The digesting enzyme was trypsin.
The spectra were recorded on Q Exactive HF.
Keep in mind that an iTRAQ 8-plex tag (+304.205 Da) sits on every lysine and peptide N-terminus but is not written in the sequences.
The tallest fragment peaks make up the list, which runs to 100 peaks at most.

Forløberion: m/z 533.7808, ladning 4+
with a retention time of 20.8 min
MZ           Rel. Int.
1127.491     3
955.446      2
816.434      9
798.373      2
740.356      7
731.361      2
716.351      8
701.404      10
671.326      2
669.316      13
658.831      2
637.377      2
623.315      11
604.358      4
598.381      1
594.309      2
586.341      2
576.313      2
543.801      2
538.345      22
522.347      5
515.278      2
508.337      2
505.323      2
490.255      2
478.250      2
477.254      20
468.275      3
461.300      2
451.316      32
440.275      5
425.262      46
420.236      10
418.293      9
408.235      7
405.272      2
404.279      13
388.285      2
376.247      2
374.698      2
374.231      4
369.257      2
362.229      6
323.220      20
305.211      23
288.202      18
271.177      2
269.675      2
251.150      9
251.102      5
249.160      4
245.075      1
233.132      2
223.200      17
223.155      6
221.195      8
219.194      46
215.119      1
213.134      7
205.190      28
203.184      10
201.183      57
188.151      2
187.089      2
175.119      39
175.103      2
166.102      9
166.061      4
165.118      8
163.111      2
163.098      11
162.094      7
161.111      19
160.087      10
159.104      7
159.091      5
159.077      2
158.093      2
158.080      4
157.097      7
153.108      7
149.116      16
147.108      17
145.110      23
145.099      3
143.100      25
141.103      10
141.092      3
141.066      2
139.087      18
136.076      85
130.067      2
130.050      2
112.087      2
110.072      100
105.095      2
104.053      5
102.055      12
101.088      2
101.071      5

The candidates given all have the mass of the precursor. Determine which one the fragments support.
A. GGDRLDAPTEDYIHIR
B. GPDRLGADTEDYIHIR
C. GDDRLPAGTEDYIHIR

The answer is C, GDDRLPAGTEDYIHIR.

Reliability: 0.99
Peak identities:
- immonium E, 102.055
- immonium H, 110.072
- immonium R-NH3, 112.087
- immonium Y, 136.076
- y1-NH3, 158.093
- y1, 175.119
- y3++, 213.134
- y4++, 269.675
- y2-NH3, 271.177
- y2, 288.202
- intact tag, 305.211
- b1, 362.229
- b4++, 374.698
- y3-NH3, 408.235
- y3, 425.262
- b2, 477.254
- b7++, 515.278
- y4, 538.345
- b8++, 543.801
- b9++, 594.309
- b10++, 658.831
- y5, 701.404
- b11++, 716.351
- b4-NH3, 731.361
- y6, 816.434